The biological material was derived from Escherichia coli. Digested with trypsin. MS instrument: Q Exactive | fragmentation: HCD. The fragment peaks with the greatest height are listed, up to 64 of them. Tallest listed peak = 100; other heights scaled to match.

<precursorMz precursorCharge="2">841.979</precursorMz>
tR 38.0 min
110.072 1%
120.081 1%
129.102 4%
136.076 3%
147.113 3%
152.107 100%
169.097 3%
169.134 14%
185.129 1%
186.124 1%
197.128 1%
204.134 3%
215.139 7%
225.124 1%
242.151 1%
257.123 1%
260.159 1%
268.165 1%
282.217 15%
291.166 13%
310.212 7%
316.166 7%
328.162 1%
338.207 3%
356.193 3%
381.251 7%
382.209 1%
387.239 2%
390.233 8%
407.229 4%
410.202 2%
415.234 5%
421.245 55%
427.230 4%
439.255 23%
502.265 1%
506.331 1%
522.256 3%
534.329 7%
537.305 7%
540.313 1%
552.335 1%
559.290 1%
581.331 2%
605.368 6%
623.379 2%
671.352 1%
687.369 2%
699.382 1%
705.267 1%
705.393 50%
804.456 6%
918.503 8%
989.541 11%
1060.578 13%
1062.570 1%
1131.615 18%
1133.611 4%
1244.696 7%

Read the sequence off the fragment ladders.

The precursor's neutral mass is 1681.943 Da, given m/z 841.979 and charge 2+.

y-ion series, C-terminus onward, starting at 19.018 (water plus a proton):
y1 147.113: +128.095 = K
y2 204.134: +57.021 = G
y3 291.166: +87.032 = S
y4 390.233: +99.067 = V
y5 537.305: +147.072 = F
y7 705.393: +168.088 = maybe A + P; order not shown
y8 804.456: +99.063 = V
y9 918.503: +114.047 = N
y10 989.541: +71.038 = A
y11 1060.578: +71.037 = A
y12 1131.615: +71.037 = A
y13 1244.696: +113.081 = L/I
From the final y ion to the full peptide (MH+): 438.25 = residues left unassigned

b ladder (N-terminus first), start = proton (1.007):
b? 439.255: +438.248 = residues left unassigned
b? 552.335: +113.080 = L/I
b? 623.379: +71.044 = A

The steps fix [438.248]LAAANV[168.088]FVSGK, where a mass stands for residues that they leave open. L stands for leucine or isoleucine, which have the same mass.

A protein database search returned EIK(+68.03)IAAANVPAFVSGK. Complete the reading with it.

438.248: EIK(+68.03), 438.248 by calculation
168.088: PA, 168.090 by calculation
Total: 1681.940 Da calculated, 1681.943 Da from the precursor.

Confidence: 99%
Fragment annotation: y1 (147.113), y2 (204.134), y3 (291.166), y4 (390.233), y5 (537.305), y7 (705.393), y8 (804.456), y9 (918.503), y10 (989.541), y11 (1060.578), y12 (1131.615), y13 (1244.696), b3 (439.255), b4 (552.335), b5 (623.379), y1-18 (129.102), y2-18 (186.124), b2-18 (225.124), b3-18 (421.245), b4-18 (534.329), b5-18 (605.368), a2 (215.139), int. PA (169.097), int. VP-28 (169.134), int. IA (185.129), int. VP (197.128), int. AAN (257.123), int. VPA (268.165), int. IK(+68.03)-28 (282.217), int. IK(+68.03) (310.212), int. PAF (316.166), int. AAAN (328.162), int. AANV (356.193), int. K(+68.03)IA (381.251), int. ANVP (382.209), int. VPAF (415.234), int. PAFVS (502.265), int. PAFVSG (559.290), imm F (120.081)